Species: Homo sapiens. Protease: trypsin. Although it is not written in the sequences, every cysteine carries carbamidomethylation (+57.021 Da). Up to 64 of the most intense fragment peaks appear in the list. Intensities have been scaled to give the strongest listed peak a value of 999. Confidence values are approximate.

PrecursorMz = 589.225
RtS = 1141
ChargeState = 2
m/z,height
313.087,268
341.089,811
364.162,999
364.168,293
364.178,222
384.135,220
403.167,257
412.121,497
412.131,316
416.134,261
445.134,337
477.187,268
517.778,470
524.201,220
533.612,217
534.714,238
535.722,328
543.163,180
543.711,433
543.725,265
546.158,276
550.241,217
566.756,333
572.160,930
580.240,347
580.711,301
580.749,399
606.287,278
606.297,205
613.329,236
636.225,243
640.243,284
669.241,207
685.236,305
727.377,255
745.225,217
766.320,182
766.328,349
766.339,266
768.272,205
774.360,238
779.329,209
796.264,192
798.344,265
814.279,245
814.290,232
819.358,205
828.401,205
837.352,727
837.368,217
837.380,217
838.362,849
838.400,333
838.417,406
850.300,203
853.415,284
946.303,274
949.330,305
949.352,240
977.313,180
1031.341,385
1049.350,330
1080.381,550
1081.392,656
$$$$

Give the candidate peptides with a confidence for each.
#1 PY[Phospho]ACLECGK - 90%

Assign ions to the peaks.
{"b2": 341.089, "y3": 364.168, "a3": 384.135, "b3": 412.131, "b4": 572.160, "precursor-NH3++": 580.711, "y5": 606.287, "b5": 685.236, "y6": 766.320, "b6-H2O": 796.264, "b6": 814.279, "y7-H2O": 819.358, "y7": 837.352, "b8": 1031.341, "y8": 1080.381, "y8 isotope": 1081.392}

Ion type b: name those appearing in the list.
b2, b3, b4, b5, b6 and b8.

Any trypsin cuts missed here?
No site was missed.

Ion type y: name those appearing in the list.
y3, y5, y6, y7 and y8.